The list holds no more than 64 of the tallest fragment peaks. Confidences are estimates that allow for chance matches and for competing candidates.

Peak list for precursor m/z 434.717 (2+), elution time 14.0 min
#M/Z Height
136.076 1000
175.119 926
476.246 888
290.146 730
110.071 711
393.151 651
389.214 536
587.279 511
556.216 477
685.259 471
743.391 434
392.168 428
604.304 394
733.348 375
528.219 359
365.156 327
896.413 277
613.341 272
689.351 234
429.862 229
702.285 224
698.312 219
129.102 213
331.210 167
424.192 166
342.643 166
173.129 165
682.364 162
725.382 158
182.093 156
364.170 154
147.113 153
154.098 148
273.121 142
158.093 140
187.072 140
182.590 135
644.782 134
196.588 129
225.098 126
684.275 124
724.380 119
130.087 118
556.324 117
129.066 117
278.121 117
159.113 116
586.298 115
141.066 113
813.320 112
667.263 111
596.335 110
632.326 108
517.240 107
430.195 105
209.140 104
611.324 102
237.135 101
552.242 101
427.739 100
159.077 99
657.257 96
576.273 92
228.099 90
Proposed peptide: GEAGPQGPR, long shot, 25%; alternatively GSE[-18.0106]GPQGVR, long shot, 15%; alternatively GS[-18.0106]EGPQGVR, long shot, 15%; alternatively something else, toss-up, 45%
Peak labels (top candidate): 158.093 y1-17; 159.077 a2; 175.119 y1; 187.072 b2; 611.324 y6; 682.364 y7

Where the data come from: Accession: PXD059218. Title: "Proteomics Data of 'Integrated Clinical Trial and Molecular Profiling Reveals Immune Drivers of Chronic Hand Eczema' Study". Organism: Homo sapiens. Conditions of this sample: material: skin. Peptides were generated by digestion with trypsin. Instrument and fragmentation method: Orbitrap Exploris 480, HCD.